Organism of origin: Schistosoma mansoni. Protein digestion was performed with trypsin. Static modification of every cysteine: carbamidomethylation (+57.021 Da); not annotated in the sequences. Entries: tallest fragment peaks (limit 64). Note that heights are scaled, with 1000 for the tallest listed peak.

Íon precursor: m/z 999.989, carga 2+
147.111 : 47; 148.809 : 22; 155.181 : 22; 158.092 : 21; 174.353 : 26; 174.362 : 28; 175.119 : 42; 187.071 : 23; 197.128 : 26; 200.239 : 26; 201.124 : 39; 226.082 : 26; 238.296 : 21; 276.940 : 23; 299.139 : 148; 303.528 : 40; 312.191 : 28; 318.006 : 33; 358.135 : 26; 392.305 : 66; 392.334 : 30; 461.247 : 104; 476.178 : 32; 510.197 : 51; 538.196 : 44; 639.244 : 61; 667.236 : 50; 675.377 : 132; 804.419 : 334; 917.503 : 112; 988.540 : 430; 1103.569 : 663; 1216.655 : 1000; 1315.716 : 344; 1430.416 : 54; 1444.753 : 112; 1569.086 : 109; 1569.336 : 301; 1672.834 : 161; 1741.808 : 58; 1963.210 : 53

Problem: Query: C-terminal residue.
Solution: Arginine, R.

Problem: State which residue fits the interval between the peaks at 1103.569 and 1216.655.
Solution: For a gap of 113.086, the match is leucine or isoleucine (L/I), with residue mass 113.084.

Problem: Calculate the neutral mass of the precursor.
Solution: Result 1997.963 Da; calc: (m/z − 1.00728) × 2.

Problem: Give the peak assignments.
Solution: 158.092 [y1-NH3], 175.119 [y1], 187.071 [internal-DA], 299.139 [a2], 358.135 [internal-GGNE], 461.247 [y4], 538.196 [b5-NH3], 667.236 [b6-NH3], 675.377 [y6], 804.419 [y7], 917.503 [y8], 988.540 [y9], 1103.569 [y10], 1216.655 [y11], 1315.716 [y12], 1444.753 [y13], 1672.834 [y16]

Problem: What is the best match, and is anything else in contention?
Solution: YYGGNEVIDAIETLAQSR
Certainty: 99%

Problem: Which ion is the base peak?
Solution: m/z 1216.655 is due to y11, that is, the last 11 residues (IDAIETLAQSR), charge 1+.

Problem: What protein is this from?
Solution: Serine hydroxymethyltransferase (G4V7S8), residues 89 to 106; it is shared, with other genes numbering 1.